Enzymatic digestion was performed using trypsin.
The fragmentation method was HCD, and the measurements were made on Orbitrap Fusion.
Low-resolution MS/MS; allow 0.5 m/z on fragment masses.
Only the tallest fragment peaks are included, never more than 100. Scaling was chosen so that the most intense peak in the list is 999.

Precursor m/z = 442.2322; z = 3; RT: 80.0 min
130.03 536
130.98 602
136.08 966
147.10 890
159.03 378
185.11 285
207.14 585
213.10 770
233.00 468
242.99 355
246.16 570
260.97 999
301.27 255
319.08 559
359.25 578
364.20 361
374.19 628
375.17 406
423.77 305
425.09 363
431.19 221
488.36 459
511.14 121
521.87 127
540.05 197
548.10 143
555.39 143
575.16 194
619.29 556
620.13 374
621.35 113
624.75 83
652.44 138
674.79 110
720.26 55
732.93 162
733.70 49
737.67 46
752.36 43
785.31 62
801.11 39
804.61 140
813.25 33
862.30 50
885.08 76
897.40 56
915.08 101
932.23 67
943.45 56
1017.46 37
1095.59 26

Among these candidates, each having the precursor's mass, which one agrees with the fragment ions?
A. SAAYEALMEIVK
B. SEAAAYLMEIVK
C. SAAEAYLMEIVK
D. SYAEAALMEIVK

A; SAAYEALMEIVK. Matching the b and y ions to the spectrum gives 11 for A, 6 for B, 9 for C and 7 for D.

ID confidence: 99%
Matched peaks:
- 130.03: y1-NH3
- 130.98: a2
- 136.08: immonium Y
- 147.10: y1
- 159.03: b2
- 246.16: y2
- 359.25: y3
- 488.36: y4
- 540.05: b10(2+) or y9-NH3(2+)
- 548.10: y9(2+)
- 619.29: y5
- 1095.59: y9